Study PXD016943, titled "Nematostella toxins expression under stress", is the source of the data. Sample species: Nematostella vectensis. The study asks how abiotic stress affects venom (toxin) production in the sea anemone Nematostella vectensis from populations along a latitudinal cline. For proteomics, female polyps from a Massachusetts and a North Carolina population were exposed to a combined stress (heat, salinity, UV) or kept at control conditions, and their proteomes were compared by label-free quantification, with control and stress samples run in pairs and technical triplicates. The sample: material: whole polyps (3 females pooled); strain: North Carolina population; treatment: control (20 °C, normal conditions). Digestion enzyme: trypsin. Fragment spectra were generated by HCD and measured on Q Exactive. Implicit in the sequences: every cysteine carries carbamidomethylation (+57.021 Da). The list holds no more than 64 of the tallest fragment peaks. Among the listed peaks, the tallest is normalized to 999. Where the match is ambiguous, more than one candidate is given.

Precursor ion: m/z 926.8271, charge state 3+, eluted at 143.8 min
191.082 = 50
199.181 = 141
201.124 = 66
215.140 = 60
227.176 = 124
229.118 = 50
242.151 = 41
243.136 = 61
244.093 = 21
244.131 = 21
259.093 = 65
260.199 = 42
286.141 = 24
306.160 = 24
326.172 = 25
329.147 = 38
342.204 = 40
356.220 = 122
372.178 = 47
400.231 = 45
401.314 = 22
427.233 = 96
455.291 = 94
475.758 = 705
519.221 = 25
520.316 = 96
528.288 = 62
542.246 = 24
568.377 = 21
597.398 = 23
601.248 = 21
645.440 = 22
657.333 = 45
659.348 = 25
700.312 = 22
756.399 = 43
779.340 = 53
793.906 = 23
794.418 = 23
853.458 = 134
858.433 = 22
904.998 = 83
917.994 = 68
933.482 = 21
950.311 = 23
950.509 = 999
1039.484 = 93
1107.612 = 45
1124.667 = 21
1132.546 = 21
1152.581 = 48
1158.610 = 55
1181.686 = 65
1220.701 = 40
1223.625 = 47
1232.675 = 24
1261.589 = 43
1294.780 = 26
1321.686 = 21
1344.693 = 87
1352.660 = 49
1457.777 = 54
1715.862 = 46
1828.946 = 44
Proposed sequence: LIEVLDTMDKWIEEIPPVEQPQR
Posterior probability: 99%
Chemical formula: C125H200N30O39S | Theoretical neutral mass: 2777.4310 Da | Matched intensity: 73% | Cleavages seen: 15 of 22 | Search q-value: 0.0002 | Precursor neutral mass: 2777.459 Da | Order not fixed by the main ion series: D6-K10, P21-R23
Peak assignments:
400.231 y3
528.288 y4
657.333 y5
756.399 y6
853.458 y7
427.233 y7++
950.509 y8
475.758 y8++
1321.686 y11
227.176 b2
356.220 b3
455.291 b4
568.377 b5
1158.610 b10
1344.693 b11
1457.777 b12
793.906 b13++
1715.862 b14
858.433 b14++
1828.946 b15
933.482 y8-NH3
199.181 a2
201.124 EV-CO internal
215.140 IE-CO internal
229.118 EV internal
243.136 IE internal
244.131 DK internal
259.093 EE internal
326.172 PVE internal
342.204 IEV internal
372.178 IEE internal